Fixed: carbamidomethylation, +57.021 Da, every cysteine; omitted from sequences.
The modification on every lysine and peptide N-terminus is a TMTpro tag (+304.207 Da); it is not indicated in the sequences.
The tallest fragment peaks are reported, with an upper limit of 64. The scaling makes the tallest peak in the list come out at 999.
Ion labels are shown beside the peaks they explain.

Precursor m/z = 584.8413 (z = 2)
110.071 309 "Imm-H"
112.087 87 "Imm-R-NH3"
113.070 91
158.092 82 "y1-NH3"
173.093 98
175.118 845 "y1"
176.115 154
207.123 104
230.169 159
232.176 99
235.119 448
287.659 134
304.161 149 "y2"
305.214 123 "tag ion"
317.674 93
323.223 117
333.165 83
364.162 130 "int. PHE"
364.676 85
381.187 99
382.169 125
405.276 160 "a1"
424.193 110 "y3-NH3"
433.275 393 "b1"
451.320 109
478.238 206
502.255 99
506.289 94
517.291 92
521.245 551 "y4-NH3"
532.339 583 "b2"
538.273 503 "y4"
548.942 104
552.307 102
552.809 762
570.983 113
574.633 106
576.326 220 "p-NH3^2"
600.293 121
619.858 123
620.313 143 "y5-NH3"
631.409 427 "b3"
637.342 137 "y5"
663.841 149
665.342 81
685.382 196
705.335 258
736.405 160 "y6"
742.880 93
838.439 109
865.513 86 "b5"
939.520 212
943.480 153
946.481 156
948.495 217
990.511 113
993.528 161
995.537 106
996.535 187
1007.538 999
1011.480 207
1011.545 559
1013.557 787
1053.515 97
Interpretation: QVVPHER [confident]
Mods: only the fixed ones
Formula: C45[13C]7H86N14[15N]2O14
Calculated mass: 1167.6685 Da
Precursor error: -0.4 ppm
Explained intensity: 37%
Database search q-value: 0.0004
Protein match: Laminin subunit alpha-5 (LAMA5, O15230)
Protein positions: 1661-1667
Taxon: Homo sapiens
Measured neutral mass: 1167.668 Da
Order not shown by the fragments: P4-H5

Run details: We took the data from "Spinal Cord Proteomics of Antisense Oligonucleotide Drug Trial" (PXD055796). In terms of species, the sample is from Homo sapiens. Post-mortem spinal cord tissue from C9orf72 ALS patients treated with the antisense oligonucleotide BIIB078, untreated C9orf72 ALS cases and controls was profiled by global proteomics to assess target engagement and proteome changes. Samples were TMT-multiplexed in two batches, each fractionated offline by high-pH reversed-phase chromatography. Proteolytic enzyme: trypsin. Acquisition details: instrument Orbitrap Astral, fragmentation HCD.